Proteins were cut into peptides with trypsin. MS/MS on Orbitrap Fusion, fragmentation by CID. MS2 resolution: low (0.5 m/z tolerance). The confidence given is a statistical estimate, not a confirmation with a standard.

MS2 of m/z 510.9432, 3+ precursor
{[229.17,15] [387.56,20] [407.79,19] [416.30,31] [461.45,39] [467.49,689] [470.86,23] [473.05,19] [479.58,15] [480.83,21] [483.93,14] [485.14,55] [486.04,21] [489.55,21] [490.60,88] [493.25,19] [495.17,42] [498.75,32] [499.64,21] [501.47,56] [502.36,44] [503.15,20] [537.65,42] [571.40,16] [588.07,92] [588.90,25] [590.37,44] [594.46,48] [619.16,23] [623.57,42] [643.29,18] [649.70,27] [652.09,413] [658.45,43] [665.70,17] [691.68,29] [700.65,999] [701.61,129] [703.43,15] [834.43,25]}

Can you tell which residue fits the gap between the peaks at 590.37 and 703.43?
Here the gap is 113.06, a match for leucine or isoleucine (L/I) with its residue mass of 113.08.

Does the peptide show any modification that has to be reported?
No modifications to list.

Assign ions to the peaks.
590.37: y6, 594.46: y12 2+, 652.09: y13 2+, 700.65: y14 2+, 703.43: y7

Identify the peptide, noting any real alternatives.
MPDITQAAIVTGASR (firm, 99%)

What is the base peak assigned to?
m/z 700.65, ion y14 2+, the last 14 residues (PDITQAAIVTGASR), charge 2+.

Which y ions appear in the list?
y6, y7, y12, y13 and y14.